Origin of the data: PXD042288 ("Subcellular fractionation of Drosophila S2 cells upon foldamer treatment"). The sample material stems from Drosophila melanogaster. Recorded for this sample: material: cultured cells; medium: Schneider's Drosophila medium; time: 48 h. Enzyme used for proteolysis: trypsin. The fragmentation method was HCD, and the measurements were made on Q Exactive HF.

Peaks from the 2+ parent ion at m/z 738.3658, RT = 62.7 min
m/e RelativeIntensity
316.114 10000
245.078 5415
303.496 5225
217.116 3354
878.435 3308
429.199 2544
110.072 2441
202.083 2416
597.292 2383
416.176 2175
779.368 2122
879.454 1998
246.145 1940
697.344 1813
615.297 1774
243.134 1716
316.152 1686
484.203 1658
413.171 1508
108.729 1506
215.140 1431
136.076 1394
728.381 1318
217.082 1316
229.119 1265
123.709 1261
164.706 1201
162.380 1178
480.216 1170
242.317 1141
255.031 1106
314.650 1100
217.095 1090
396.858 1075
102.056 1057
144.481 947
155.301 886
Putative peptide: DEALSVLDSNVSNL - fairly confident
Modifications: none; Monoisotopic mass: 1474.7151 Da; Error: +1.3 ppm; Explained intensity: 43%; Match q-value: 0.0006; Source protein: Malate dehydrogenase (Mdh1, Q8MQS7); Residues: 324-337; Taxon: Drosophila melanogaster; Residues whose order the peaks leave open: D1-E2, S5-V6, D8-S12, N13-L14
Peak labels:
102.06: imm(E)
217.08: a2
229.12: y2-NH3
245.08: b2
246.15: y2
316.11: b3
316.15: y3-NH3
416.18: internal DSNV
429.20: b4
597.29: b6-H2O
615.30: b6
728.38: b7